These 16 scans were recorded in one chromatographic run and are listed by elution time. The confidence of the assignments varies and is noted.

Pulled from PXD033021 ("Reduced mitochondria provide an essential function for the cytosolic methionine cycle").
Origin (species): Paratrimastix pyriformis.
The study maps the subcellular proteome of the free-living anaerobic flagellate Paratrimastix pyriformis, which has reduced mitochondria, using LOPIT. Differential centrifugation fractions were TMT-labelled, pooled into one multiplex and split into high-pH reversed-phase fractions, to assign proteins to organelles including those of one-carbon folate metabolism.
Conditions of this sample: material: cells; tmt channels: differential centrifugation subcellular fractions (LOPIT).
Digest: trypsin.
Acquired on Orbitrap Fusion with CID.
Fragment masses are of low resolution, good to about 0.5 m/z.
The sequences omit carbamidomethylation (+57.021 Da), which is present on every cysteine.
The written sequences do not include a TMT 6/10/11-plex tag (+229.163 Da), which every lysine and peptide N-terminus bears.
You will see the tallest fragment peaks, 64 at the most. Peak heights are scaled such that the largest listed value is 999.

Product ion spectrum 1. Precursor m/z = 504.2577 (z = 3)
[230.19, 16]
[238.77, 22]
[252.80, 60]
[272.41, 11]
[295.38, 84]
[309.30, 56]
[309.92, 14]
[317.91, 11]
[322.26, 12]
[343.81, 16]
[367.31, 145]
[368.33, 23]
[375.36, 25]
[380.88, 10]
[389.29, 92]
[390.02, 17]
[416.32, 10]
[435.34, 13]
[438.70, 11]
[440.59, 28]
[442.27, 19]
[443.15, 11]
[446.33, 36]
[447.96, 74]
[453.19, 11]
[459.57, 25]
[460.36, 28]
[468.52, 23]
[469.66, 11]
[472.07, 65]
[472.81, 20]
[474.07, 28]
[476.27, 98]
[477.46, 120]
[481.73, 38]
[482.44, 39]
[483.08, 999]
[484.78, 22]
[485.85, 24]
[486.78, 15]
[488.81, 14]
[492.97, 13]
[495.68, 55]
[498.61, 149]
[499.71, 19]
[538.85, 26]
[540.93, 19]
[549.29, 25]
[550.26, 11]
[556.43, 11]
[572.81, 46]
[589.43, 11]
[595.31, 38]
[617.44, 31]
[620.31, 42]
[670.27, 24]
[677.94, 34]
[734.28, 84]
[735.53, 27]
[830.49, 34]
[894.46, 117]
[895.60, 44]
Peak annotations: b2++ = 252.80 | b3++ = 309.30 | b1 = 367.31 | b1 13C = 368.33 | b4++ = 389.29 | y7++ = 447.96 | a2 = 476.27 | b6++ = 481.73 | parent-H2O+++ = 498.61 | b7++ = 538.85 | y4 = 549.29 | y4 13C = 550.26 | y9++ = 572.81 | b8++ = 595.31 | b3 = 617.44 | y5 = 620.31 | y6 = 734.28 | y7 = 894.46 | y7 13C = 895.60
Candidate: HHICNANLM(+15.99)R, probability 99%
Mods: oxidation on M9
Calculated mass: 1509.7496 Da
Precursor error: +1.1 ppm
Bonds covered: 8 of 9
Species: Paratrimastix pyriformis
Neutral mass: 1509.751 Da

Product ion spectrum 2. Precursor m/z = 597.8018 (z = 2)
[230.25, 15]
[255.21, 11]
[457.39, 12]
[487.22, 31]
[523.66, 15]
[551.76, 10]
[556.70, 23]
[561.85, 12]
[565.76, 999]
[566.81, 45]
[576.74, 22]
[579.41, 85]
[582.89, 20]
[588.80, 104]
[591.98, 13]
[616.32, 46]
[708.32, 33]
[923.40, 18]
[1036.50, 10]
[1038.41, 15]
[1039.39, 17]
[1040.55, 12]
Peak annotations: y5 = 487.22 | b3 = 579.41 | parent-H2O++ = 588.80 | y6 = 616.32 | b4 = 708.32 | b7 = 923.40
Candidate: SFDEAGSPR, probability 90%
Mods: only the fixed ones
Calculated mass: 1193.5880 Da
Precursor error: +0.9 ppm
Bonds covered: 3 of 8
Species: Paratrimastix pyriformis
Neutral mass: 1193.589 Da

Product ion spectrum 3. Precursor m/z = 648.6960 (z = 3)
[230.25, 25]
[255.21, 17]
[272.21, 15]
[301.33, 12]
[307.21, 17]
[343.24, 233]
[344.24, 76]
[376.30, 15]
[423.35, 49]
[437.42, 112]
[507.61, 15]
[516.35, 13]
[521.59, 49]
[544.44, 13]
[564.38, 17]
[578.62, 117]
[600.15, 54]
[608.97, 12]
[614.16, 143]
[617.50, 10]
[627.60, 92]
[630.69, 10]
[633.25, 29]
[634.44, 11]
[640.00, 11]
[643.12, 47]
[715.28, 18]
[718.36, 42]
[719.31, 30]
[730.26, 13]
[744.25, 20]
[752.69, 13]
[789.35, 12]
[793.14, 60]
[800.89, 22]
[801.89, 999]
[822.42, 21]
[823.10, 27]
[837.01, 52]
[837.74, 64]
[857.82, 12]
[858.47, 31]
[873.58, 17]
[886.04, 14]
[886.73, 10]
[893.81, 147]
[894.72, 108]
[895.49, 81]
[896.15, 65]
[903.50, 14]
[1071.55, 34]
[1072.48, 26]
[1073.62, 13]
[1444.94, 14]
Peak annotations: y3 = 343.24 | b4++ = 437.42 | b6++ = 521.59 | b7++ = 578.62 | b8++ = 614.16 | y6 = 718.36 | b10++ = 744.25 | b11++ = 801.89 | y13++ = 822.42 | b12++ = 837.01 | y10 = 1071.55 | y10 13C = 1072.48
Candidate: ASQKPANAPYDAPR, probability 99%
Mods: only the fixed ones
Calculated mass: 1943.0631 Da
Precursor error: +1.6 ppm
Bonds covered: 8 of 13
Species: Paratrimastix pyriformis
Neutral mass: 1943.066 Da

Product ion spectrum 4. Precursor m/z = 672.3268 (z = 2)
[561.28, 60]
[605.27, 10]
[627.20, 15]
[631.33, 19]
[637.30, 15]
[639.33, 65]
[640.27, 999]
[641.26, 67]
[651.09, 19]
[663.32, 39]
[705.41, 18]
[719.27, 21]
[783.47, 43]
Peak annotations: b3 = 561.28 | parent-H2O++ = 663.32 | y6 = 783.47
Candidate: SEDGQYLM(+15.99)R, probability 60%
Neutral mass: 1342.639 Da

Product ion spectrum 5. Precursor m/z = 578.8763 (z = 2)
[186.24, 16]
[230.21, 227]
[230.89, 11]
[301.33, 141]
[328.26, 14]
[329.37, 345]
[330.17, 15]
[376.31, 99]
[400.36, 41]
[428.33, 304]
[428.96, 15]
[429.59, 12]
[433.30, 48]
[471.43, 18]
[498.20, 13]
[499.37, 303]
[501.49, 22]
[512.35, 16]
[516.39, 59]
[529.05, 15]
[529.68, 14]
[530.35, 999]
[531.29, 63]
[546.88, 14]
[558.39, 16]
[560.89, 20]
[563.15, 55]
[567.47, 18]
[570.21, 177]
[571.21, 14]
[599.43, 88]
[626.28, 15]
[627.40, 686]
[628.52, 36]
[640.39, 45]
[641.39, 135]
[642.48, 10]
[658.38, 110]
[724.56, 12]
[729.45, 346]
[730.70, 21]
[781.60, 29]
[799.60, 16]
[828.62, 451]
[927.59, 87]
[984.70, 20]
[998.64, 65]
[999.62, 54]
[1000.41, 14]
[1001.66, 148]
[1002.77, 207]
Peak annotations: a1 = 301.33 | b1 = 329.37 | y1 = 376.31 | a2 = 400.36 | b2 = 428.33 | y2 = 433.30 | b3 = 499.37 | y3 = 530.35 | y3 13C = 531.29 | parent-H2O++ = 570.21 | a4 = 599.43 | b4 = 627.40 | b4 13C = 628.52 | y4-H2O = 640.39 | y4-NH3 = 641.39 | y4-NH3 13C = 642.48 | y4 = 658.38 | y5 = 729.45 | b6 = 781.60 | y6 = 828.62
Candidate: VVAQPGK, probability 99%
Mods: only the fixed ones
Calculated mass: 1155.7381 Da
Precursor error: -0.1 ppm
Bonds covered: 6 of 6
Species: Paratrimastix pyriformis
Neutral mass: 1155.738 Da

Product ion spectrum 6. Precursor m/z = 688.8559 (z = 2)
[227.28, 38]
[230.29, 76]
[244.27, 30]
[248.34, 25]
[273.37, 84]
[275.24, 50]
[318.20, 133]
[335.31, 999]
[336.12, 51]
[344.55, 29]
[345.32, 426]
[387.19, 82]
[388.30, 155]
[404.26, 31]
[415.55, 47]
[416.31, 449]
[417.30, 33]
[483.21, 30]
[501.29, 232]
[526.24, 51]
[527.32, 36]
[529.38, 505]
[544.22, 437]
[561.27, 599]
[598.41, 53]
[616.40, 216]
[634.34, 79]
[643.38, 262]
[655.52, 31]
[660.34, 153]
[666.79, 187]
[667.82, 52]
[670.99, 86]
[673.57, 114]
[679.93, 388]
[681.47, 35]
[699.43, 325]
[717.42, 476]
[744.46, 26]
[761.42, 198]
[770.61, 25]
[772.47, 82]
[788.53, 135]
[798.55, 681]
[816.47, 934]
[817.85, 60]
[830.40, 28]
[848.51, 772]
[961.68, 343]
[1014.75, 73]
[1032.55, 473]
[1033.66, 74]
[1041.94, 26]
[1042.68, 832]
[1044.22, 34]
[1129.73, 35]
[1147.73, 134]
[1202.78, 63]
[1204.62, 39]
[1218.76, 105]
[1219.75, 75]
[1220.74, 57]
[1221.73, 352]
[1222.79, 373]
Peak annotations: y2-NH3 = 318.20 | y2 = 335.31 | b1 = 345.32 | a2 = 388.30 | b2 = 416.31 | b2 13C = 417.30 | a3 = 501.29 | b3 = 529.38 | y4 = 561.27 | b4-H2O = 598.41 | b4 = 616.40 | y5-NH3 = 643.38 | y5 = 660.34 | parent-H2O++ = 679.93 | b5-H2O = 699.43 | b5 = 717.42 | y6-NH3 = 744.46 | y6 = 761.42 | a6 = 788.53 | b6-H2O = 798.55 | b6 = 816.47 | y7-H2O = 830.40 | y7 = 848.51 | y8 = 961.68 | y9 = 1032.55 | y9 13C = 1033.66 | b8 = 1042.68 | b9 = 1202.78
Candidate: DAISTVPECR, probability 99%
Mods: only the fixed ones
Calculated mass: 1375.6969 Da
Precursor error: +0.3 ppm
Bonds covered: 8 of 9
Species: Paratrimastix pyriformis
Neutral mass: 1375.697 Da

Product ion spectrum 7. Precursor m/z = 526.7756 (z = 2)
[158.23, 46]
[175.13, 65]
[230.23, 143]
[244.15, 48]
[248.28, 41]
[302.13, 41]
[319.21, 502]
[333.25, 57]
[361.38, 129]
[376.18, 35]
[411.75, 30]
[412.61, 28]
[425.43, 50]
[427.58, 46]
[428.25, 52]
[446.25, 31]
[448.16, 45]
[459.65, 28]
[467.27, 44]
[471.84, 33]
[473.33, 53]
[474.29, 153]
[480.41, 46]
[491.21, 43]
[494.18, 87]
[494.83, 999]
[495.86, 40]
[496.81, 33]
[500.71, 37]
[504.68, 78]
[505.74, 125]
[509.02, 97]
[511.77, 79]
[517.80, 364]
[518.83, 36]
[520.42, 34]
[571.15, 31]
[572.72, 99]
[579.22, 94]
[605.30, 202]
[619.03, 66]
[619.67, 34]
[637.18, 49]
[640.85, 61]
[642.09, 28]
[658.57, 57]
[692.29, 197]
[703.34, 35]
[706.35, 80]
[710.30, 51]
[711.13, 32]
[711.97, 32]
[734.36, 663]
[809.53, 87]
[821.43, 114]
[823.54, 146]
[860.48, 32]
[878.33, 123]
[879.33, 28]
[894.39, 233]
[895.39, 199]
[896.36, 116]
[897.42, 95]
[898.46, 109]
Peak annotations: y1 = 175.13 | y3-NH3 = 302.13 | y3 = 319.21 | a1 = 333.25 | b1 = 361.38 | a2 = 446.25 | y4 = 448.16 | b2 = 474.29 | parent-H2O++ = 517.80 | y5 = 579.22 | b3 = 605.30 | y6 = 692.29 | a4 = 706.35 | b4 = 734.36 | b5 = 821.43 | b6-H2O = 860.48 | b6 = 878.33 | b6 13C = 879.33
Candidate: MLMESGR, probability 99%
Mods: only the fixed ones
Calculated mass: 1051.5357 Da
Precursor error: +0.9 ppm
Bonds covered: 6 of 6
Neutral mass: 1051.537 Da

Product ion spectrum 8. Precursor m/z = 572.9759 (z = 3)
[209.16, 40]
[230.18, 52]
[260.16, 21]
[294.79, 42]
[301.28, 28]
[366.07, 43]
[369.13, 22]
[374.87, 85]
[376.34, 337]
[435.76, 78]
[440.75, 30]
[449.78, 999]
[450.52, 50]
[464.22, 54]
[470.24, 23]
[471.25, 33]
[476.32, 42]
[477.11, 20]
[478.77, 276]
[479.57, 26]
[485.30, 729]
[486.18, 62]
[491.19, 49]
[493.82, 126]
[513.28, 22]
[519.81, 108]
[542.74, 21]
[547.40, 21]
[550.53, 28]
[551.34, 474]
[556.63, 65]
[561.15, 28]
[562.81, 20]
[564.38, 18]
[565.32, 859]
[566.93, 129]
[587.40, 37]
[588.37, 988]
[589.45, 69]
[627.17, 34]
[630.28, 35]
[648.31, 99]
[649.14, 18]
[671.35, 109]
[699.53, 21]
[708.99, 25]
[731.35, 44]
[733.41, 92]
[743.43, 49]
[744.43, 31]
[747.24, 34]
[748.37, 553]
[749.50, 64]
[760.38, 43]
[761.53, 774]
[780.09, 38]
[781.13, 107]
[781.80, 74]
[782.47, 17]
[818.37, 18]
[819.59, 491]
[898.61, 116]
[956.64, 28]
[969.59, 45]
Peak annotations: b1 = 301.28 | y4++ = 374.87 | y1 = 376.34 | b6++ = 449.78 | b2 = 464.22 | y6++ = 478.77 | b7++ = 485.30 | b8++ = 565.32 | parent-H2O+++ = 566.93 | y3 = 588.37 | y3 13C = 589.45 | b4 = 648.31 | b4 13C = 649.14 | b10++ = 671.35 | y10++ = 708.99 | y4 = 748.37 | y4 13C = 749.50 | b5 = 761.53 | y5 = 819.59 | b6 = 898.61 | y6 = 956.64 | b7 = 969.59
Candidate: AYPSIHACPDK, probability 99%
Mods: only the fixed ones
Calculated mass: 1715.9071 Da
Precursor error: -0.7 ppm
Bonds covered: 8 of 10
Species: Paratrimastix pyriformis
Neutral mass: 1715.906 Da

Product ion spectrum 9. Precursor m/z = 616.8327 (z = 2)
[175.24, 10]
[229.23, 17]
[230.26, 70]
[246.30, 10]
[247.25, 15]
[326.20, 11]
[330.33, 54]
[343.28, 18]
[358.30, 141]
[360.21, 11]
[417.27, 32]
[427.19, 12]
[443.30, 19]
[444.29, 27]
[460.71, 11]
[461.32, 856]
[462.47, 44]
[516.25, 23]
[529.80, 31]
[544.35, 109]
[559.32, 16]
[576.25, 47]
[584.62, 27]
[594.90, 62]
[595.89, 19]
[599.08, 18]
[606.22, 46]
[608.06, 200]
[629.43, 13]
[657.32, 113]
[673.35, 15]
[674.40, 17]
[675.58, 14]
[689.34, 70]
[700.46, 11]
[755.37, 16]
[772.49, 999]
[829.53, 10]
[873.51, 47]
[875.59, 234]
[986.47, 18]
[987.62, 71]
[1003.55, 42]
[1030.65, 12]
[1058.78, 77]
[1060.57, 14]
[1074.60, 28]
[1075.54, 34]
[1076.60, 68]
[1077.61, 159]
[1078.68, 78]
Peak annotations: a1 = 330.33 | b1 = 358.30 | y3 = 360.21 | y4-NH3 = 444.29 | y4 = 461.32 | y4 13C = 462.47 | a2 = 516.25 | b2 = 544.35 | y5 = 576.25 | parent-H2O++ = 608.06 | b3 = 657.32 | y6 = 689.34 | b4 = 772.49 | b5 = 873.51 | y7 = 875.59 | b6 = 987.62 | b7 = 1058.78
Candidate: QWLDTNAR, probability 99%
Mods: only the fixed ones
Calculated mass: 1231.6512 Da
Precursor error: -0.3 ppm
Bonds covered: 7 of 7
Species: Paratrimastix pyriformis
Neutral mass: 1231.651 Da

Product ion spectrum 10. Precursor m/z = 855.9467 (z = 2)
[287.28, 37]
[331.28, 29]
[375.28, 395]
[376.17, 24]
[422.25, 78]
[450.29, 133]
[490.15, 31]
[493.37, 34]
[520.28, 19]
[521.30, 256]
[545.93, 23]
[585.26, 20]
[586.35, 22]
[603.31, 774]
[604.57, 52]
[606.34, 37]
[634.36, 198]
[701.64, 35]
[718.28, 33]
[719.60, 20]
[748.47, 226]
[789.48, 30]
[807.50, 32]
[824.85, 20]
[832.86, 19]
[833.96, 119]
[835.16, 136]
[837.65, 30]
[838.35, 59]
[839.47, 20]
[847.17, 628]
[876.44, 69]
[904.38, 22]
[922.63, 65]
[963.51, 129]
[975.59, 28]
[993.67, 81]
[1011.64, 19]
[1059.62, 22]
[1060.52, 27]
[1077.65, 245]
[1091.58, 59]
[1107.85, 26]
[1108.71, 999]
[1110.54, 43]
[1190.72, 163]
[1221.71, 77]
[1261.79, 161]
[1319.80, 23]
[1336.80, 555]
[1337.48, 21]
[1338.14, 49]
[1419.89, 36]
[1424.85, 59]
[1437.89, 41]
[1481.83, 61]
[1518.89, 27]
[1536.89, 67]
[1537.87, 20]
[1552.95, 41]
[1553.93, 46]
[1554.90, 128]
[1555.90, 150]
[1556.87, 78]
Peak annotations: b1 = 287.28 | y3 = 375.28 | y3 13C = 376.17 | a2 = 422.25 | b2 = 450.29 | y4 = 490.15 | a3 = 493.37 | b3 = 521.30 | y5-H2O = 585.26 | y5-NH3 = 586.35 | y5 = 603.31 | a4 = 606.34 | b4 = 634.36 | y6 = 718.28 | b5 = 748.47 | y7 = 789.48 | a6 = 807.50 | parent-H2O++ = 847.17 | y8 = 876.44 | b7 = 922.63 | y9 = 963.51 | b8-H2O = 975.59 | b8 = 993.67 | y10-H2O = 1059.62 | y10-NH3 = 1060.52 | y10 = 1077.65 | b9-NH3 = 1091.58 | b9 = 1108.71 | y11 = 1190.72 | b10 = 1221.71 | y12 = 1261.79 | b11-NH3 = 1319.80 | b11 = 1336.80 | b12-H2O = 1419.89 | y13 = 1424.85 | b12 = 1437.89 | b13-H2O = 1518.89 | b13 = 1536.89 | b13 13C = 1537.87
Candidate: GYALNSSADLDTVR, probability 99%
Mods: only the fixed ones
Calculated mass: 1709.8787 Da
Precursor error: +0.1 ppm
Bonds covered: 13 of 13
Species: Paratrimastix pyriformis
Neutral mass: 1709.879 Da

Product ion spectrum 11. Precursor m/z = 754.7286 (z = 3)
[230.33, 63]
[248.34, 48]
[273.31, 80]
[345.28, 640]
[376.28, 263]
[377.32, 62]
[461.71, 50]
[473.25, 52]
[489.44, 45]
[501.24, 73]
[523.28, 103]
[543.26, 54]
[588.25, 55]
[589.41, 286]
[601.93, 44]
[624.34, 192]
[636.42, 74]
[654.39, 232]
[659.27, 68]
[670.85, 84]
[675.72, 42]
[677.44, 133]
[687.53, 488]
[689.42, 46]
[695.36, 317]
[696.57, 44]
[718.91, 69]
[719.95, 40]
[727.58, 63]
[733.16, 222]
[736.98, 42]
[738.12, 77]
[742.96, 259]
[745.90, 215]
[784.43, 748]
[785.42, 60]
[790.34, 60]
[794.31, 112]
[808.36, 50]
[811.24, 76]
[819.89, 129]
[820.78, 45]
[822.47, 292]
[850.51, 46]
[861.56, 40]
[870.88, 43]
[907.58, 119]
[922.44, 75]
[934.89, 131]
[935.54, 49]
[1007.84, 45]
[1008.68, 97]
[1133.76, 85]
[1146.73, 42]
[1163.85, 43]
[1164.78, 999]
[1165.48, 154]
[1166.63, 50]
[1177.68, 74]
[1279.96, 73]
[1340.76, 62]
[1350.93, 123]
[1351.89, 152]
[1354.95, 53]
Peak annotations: b5++ = 345.28 | y1 = 376.28 | y1 13C = 377.32 | y6++ = 461.71 | y2 = 523.28 | y7++ = 543.26 | b4 = 588.25 | b10++ = 589.41 | y3 = 624.34 | b11++ = 670.85 | y4-H2O = 677.44 | b5 = 689.42 | y4 = 695.36 | b12-H2O++ = 718.91 | y11++ = 736.98 | b13++ = 784.43 | b6 = 790.34 | y5 = 808.36 | b14++ = 819.89 | b15-H2O++ = 861.56 | y6 = 922.44 | b16-H2O++ = 934.89 | b10 = 1177.68 | b11 = 1340.76
Candidate: SGTITTSDNAYNIATM(+15.99)K, probability 90%
Mods: oxidation on M16
Calculated mass: 2261.1615 Da
Precursor error: +1.1 ppm
Bonds covered: 10 of 16
Neutral mass: 2261.164 Da

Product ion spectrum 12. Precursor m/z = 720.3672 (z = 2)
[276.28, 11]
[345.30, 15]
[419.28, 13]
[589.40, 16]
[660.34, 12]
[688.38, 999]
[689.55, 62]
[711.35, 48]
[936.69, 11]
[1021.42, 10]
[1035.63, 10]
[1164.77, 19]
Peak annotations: b1 = 345.30 | y3 = 419.28 | b3 = 589.40 | b4 = 688.38 | b4 13C = 689.55 | parent-H2O++ = 711.35
Candidate: DMIVM(+15.99)GEMIR, probability 85%
Mods: oxidation on M5
Calculated mass: 1438.7185 Da
Precursor error: +0.9 ppm
Bonds covered: 4 of 9
Species: Paratrimastix pyriformis
Neutral mass: 1438.720 Da

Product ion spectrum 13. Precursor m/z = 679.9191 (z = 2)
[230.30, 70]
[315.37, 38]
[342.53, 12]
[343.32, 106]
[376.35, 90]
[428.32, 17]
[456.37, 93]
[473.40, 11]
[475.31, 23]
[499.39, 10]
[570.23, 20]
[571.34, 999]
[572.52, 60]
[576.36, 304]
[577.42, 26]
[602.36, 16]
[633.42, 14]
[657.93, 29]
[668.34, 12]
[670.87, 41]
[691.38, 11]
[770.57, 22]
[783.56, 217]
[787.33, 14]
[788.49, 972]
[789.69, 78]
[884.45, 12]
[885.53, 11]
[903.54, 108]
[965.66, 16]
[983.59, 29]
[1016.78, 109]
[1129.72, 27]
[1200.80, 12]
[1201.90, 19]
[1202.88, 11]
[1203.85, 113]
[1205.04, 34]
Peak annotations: a1 = 315.37 | b1 = 343.32 | y1 = 376.35 | a2 = 428.32 | b2 = 456.37 | y2 = 475.31 | b3 = 571.34 | b3 13C = 572.52 | y3 = 576.36 | y3 13C = 577.42 | parent-H2O++ = 670.87 | y5-H2O = 770.57 | b5 = 783.56 | y5 = 788.49 | y6 = 903.54 | b7 = 983.59 | y7 = 1016.78
Candidate: LIDPDTVK, probability 99%
Mods: only the fixed ones
Calculated mass: 1357.8223 Da
Precursor error: +1.0 ppm
Bonds covered: 6 of 7
Species: Paratrimastix pyriformis
Neutral mass: 1357.824 Da

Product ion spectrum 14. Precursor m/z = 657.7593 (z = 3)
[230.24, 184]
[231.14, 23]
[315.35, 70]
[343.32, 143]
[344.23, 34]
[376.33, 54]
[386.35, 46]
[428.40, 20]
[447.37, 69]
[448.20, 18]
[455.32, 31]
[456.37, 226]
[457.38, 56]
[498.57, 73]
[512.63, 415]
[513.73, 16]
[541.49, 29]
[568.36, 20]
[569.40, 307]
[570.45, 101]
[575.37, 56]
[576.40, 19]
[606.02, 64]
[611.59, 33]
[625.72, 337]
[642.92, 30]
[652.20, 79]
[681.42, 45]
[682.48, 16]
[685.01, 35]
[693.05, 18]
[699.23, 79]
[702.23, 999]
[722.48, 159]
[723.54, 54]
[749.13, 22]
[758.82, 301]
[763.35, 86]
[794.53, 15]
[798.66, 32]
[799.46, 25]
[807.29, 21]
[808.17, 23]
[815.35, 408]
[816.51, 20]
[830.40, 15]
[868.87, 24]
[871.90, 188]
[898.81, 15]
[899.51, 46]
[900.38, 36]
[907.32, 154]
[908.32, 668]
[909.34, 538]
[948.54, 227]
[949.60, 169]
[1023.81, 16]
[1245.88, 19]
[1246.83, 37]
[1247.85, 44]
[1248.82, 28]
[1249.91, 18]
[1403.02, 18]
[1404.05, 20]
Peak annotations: a1 = 315.35 | b1 = 343.32 | y1 = 376.33 | a2 = 428.40 | y2 = 447.37 | y2 13C = 448.20 | b2 = 456.37 | b2 13C = 457.38 | b5++ = 512.63 | a3 = 541.49 | b3 = 569.40 | b3 13C = 570.45 | y3 = 575.37 | y3 13C = 576.40 | b7++ = 625.72 | b8++ = 699.23 | y8++ = 702.23 | y4 = 722.48 | y4 13C = 723.54 | y9++ = 758.82 | b9++ = 763.35 | b10++ = 798.66 | y10++ = 815.35 | y6 = 948.54 | y6 13C = 949.60 | b5 = 1023.81
Candidate: ILLPKPEFQAK, probability 99%
Mods: only the fixed ones
Calculated mass: 1970.2537 Da
Precursor error: +1.2 ppm
Bonds covered: 8 of 10
Species: Paratrimastix pyriformis
Neutral mass: 1970.256 Da

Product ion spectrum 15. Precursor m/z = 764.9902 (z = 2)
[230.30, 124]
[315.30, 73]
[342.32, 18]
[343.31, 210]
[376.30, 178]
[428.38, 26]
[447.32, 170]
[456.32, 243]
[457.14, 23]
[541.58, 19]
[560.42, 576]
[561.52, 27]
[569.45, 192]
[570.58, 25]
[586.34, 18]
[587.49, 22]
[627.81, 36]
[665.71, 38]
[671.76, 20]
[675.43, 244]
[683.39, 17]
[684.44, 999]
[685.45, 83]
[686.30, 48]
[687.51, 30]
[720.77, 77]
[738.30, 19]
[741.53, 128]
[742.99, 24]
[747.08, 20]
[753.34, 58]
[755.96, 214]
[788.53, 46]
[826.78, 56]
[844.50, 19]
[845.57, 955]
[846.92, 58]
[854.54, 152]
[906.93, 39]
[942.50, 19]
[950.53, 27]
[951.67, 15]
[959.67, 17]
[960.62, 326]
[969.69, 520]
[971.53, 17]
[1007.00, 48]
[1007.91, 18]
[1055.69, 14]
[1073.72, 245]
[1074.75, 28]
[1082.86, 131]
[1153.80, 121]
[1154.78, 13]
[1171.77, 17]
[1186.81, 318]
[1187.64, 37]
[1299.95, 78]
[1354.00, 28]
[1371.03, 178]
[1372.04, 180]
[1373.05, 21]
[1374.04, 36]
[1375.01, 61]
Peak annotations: a1 = 315.30 | b1 = 343.31 | y1 = 376.30 | a2 = 428.38 | y2 = 447.32 | b2 = 456.32 | b2 13C = 457.14 | y3 = 560.42 | y3 13C = 561.52 | b3 = 569.45 | b3 13C = 570.58 | y4 = 675.43 | b4 = 684.44 | b4 13C = 685.45 | b5 = 741.53 | parent-H2O++ = 755.96 | y5 = 788.53 | y6 = 845.57 | b6 = 854.54 | y7 = 960.62 | b7 = 969.69 | y8-H2O = 1055.69 | y8 = 1073.72 | y8 13C = 1074.75 | b8 = 1082.86 | b9 = 1153.80 | b9 13C = 1154.78 | y9 = 1186.81 | y9 13C = 1187.64
Candidate: ILLDGIDIAK, probability 99%
Mods: only the fixed ones
Calculated mass: 1527.9642 Da
Precursor error: +1.1 ppm
Bonds covered: 9 of 9
Species: Paratrimastix pyriformis
Neutral mass: 1527.966 Da

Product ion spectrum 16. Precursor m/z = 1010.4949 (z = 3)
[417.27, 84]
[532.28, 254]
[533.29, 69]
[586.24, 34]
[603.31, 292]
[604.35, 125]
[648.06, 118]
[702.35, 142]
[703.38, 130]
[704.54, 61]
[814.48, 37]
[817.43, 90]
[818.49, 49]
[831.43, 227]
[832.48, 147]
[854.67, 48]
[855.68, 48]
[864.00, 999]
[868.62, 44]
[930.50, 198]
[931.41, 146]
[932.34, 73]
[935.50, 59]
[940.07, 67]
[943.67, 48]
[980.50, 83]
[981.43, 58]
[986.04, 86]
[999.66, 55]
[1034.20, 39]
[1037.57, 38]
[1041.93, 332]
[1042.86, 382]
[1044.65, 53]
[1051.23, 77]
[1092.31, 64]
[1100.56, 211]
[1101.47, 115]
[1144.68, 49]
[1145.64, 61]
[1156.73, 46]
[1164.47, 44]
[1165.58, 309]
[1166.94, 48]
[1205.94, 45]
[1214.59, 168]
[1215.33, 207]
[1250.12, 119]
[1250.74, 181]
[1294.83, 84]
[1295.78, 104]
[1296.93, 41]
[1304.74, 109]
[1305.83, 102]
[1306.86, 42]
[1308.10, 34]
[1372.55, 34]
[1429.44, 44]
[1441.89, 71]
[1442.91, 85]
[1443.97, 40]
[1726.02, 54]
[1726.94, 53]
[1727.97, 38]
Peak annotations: y3 = 417.27 | y4 = 532.28 | y4 13C = 533.29 | y5-NH3 = 586.24 | y5 = 603.31 | y5 13C = 604.35 | b9++ = 648.06 | y6 = 702.35 | y7-NH3 = 814.48 | b5 = 817.43 | b5 13C = 818.49 | y7 = 831.43 | y7 13C = 832.48 | y15++ = 868.62 | y8 = 930.50 | y8 13C = 931.41 | b14++ = 943.67 | b6 = 980.50 | b6 13C = 981.43 | b7 = 1037.57 | b16-H2O++ = 1041.93 | y10 = 1144.68 | b8 = 1165.58 | b19++ = 1214.59 | y11 = 1304.74 | y11 13C = 1305.83 | b13 = 1726.02 | b13 13C = 1726.94
Candidate: VCTLNYGQEFGNLCTIVEVADQNR, probability 99%
Mods: only the fixed ones
Calculated mass: 3028.4585 Da
Precursor error: +1.4 ppm
Bonds covered: 13 of 23
Species: Paratrimastix pyriformis
Neutral mass: 3028.463 Da